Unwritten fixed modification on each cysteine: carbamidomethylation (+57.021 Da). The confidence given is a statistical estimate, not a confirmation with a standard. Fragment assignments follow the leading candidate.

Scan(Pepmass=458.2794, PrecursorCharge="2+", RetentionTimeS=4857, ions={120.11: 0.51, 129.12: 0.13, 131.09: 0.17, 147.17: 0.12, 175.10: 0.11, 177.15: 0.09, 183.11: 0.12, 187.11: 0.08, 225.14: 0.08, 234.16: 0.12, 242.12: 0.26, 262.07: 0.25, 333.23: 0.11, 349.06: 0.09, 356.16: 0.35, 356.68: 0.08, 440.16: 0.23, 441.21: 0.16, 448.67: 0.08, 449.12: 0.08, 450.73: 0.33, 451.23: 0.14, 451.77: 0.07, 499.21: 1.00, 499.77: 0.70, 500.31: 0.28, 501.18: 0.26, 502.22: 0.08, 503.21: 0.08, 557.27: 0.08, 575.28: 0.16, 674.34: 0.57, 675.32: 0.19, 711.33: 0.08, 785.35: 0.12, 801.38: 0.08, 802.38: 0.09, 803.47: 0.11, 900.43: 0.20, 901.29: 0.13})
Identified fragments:
y6 674.34
b2 242.12
y6 isotope 675.32
y5 575.28
y1-H2O 129.12
y2 234.16
y1 147.17
y3 349.06
y7 802.38
p-H2O 2+ 449.12
y5-H2O 557.27
b2-NH3 225.14
Match: LQVLIDSK
Probability correct: 99%
Next best: nothing close
Chemical formula: C41H74N10O13
Precursor mass error: +0.6 ppm
Share of listed intensity explained: 25%
Source protein: U3 small nucleolar RNA-associated protein 6 homolog (Utp6, Q8VCY6)
Location: 411-418
Organism: Mus musculus
Residues the ladder does not order: none

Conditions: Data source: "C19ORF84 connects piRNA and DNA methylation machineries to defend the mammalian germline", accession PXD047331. Origin (species): Mus musculus. Enzyme: trypsin. Data were collected with HCD fragmentation on Orbitrap Fusion Lumos. Fragments were measured at unit resolution, so match them within 0.5 m/z.